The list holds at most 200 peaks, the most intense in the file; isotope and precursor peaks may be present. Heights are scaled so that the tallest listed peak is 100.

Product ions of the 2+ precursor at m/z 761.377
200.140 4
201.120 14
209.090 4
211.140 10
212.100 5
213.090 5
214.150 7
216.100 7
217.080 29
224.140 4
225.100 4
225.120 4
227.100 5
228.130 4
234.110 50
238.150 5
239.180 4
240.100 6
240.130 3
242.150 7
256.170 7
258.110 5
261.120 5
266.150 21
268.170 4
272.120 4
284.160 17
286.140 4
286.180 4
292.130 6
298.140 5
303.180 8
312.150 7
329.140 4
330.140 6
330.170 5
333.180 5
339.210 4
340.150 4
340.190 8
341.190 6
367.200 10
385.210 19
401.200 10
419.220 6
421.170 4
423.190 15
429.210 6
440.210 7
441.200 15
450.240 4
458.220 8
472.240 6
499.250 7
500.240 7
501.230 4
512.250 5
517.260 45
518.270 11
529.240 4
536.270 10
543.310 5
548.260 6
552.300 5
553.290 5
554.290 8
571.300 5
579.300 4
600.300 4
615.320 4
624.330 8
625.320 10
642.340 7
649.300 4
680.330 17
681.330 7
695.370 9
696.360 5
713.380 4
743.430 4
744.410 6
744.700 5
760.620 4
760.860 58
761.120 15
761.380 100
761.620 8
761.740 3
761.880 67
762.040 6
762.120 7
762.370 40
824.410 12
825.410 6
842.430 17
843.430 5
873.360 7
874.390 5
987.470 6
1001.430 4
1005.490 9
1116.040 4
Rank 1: QIDTLAAEYPSVTN
Match confidence: 0.99
Mods: none; Chemical formula: C66H104N16O25; Calculated mass: 1520.7359 Da; Bond coverage: 9 of 13; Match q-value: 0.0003; Protein match: Carbamoyl-phosphate synthase [ammonia], mitochondrial (Cps1, P07756); Taxon: Rattus norvegicus; Termini: one end was not made by the enzyme
Peak labels:
y2-H2O	216.100
y2-NH3	217.080
b2-H2O	224.140
b2-NH3	225.120
y2	234.110
b2	242.150
internal PSV-H2O	266.150
internal PSV	284.160
y3	333.180
b3-NH3	340.150
internal LAAE	385.210
internal DTLA	401.200
b4-H2O	440.210
b4-NH3	441.200
b4	458.220
y5-H2O	499.250
y5-NH3	500.240
y5	517.260
a5	543.310
b5-H2O	553.290
b5-NH3	554.290
b5	571.300
b6-H2O	624.330
b6-NH3	625.320
b6	642.340
y6	680.330
y6 isotope	681.330
b7-H2O	695.370
b7-NH3	696.360
b7	713.380
prec²⁺	761.380
prec²⁺ isotope	761.880
b8-H2O	824.410
b8-H2O isotope	825.410
b8	842.430
b8 isotope	843.430
b9-H2O	987.470
b9	1005.490

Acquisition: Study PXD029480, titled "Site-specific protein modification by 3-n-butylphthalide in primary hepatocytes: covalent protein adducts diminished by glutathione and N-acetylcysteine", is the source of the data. Source species: Rattus norvegicus. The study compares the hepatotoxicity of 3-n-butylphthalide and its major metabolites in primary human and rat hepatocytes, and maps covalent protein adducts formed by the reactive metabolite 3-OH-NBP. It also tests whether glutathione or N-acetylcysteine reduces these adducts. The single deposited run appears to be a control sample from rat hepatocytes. The sample was digested using trypsin. For these measurements the instrument was Q Exactive HF-X.